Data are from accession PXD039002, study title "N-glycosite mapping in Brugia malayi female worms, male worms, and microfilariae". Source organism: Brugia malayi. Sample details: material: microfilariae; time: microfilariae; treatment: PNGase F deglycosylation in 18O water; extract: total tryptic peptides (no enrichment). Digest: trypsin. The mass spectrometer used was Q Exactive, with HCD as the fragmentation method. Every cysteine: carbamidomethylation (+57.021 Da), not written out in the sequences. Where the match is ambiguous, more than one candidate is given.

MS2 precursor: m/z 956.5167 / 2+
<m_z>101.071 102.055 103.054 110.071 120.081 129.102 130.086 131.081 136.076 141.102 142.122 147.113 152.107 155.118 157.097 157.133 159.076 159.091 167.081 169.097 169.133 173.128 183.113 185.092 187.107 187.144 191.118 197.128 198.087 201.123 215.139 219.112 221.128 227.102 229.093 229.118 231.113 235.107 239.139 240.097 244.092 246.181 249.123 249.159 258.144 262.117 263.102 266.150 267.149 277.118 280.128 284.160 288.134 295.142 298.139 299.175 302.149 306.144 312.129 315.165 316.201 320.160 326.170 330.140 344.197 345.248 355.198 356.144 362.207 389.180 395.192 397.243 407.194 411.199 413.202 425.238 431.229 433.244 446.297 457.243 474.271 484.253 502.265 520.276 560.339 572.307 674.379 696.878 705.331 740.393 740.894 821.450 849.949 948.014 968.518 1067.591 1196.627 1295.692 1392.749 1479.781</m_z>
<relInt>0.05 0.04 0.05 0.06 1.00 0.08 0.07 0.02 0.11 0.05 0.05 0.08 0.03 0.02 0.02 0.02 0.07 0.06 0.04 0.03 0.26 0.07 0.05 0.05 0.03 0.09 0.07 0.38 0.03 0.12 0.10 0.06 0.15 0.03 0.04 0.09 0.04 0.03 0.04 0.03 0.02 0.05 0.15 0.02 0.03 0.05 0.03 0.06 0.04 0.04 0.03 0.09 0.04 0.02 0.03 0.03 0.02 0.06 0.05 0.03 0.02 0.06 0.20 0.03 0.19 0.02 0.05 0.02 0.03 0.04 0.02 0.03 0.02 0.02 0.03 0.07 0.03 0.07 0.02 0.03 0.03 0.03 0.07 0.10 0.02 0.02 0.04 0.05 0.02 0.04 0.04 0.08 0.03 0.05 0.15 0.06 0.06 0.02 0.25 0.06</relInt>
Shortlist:
1. LTFASPVEVFFNNTVVK | high
Mods: none; Formula: C91H138N20O25; Theoretical neutral mass: 1911.0142 Da; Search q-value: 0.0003; Source protein: Bm13903 (Bm13903, A0A0H5SA45); Position in protein: 100-116; Organism: Brugia malayi
Assigned peaks: 120.081 is immonium F, 197.128 is b2-H2O, 1392.749 is y12, 326.170 is int(PVE), 344.197 is b3-H2O, 968.518 is y8, 249.123 is int(TF), 221.128 is int(TF-CO), 201.123 is int(TV), 215.139 is b2, 520.276 is b5, 229.118 is int(VE), 284.160 is int(SPV), 187.144 is a2, 821.450 is y7, 129.102 is y1-H2O, 147.113 is y1, 191.118 is int(FA-CO), 159.076 is int(AS), 502.265 is b5-H2O, 433.244 is b4, 173.128 is int(TV-CO), 425.238 is int(PVEV), 130.086 is y1-NH3, 1479.781 is y13, 266.150 is int(SPV-H2O), 1067.591 is y9, 320.160 is int(TFA), 1196.627 is y10, 306.144 is int(FAS), 219.112 is int(FA), 185.092 is int(SP), 183.113 is int(TV-H2O), 312.129 is int(NNT-H2O), 262.117 is int(FN), 246.181 is y2, 355.198 is int(ASPV), 696.878 is y12++, 167.081 is int(SP-H2O), 288.134 is int(FAS-H2O), 102.055 is immonium E, 229.093 is int(NN), 740.894 is y13++ iso1, 267.149 is int(FF-CO), 231.113 is int(TF-H2O), 674.379 is y6, 740.393 is y13++, 413.202 is int(SPVE), 315.165 is int(NTV), 330.140 is int(NNT), 362.207 is b3, 1295.692 is y11, 572.307 is int(PVEVF), 295.142 is int(FF), 407.194 is int(TFAS), 131.081 is int(AS-CO), 345.248 is y3, 446.297 is y4, 157.097 is int(SP-CO), 560.339 is y5, 302.149 is int(TFA-H2O)